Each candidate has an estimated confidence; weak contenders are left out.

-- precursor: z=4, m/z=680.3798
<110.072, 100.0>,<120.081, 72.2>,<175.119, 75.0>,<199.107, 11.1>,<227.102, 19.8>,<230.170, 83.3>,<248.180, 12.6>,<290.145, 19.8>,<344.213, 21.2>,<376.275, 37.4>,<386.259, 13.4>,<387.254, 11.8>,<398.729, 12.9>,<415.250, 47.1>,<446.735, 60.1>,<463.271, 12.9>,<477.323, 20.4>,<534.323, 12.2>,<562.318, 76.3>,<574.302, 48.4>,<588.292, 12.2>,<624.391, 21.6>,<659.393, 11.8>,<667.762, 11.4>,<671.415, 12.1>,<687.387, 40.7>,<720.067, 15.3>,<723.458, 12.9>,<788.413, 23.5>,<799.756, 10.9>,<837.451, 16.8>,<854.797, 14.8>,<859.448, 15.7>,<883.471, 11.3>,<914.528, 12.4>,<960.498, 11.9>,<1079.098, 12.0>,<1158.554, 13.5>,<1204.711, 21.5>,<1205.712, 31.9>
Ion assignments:
| m/z | ion |
|---|---|
| 120.081 | Imm-F |
| 175.119 | y1 |
| 199.107 | internal PE-28 |
| 227.102 | internal PE |
| 230.170 | tag ion |
| 290.145 | y2 |
| 344.213 | b1 |
| 387.254 | a2 |
| 415.250 | b2 |
| 446.735 | y7^2 |
| 534.323 | a3 |
| 562.318 | b3 |
| 588.292 | y10^2 |
| 687.387 | y16^3 |
| 788.413 | b5 |
| 859.448 | b6 |
| 960.498 | b7 |
| 1079.098 | y17^2 |
| 1158.554 | y10-17 |
Proposed peptide: (+229.16)-NAFPEATIIK(+229.16)PADIFGREDR
Confidence in the match: 99%
Also possible: none close
Theoretical neutral mass: 2717.4906 Da
Precursor error: -0.2 ppm
Bond coverage: 11 of 19

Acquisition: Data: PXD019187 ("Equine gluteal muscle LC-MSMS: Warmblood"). The biological source of the sample is Equus caballus. Conditions of this sample: strain: Warmblood; material: gluteus medius muscle; mixed groups: myofibrillar myopathy and control horses in one TMT10 set; extract: RIPA buffer protein extract, tryptic peptides. The digest was prepared with trypsin. The peptides were measured on Q Exactive HF.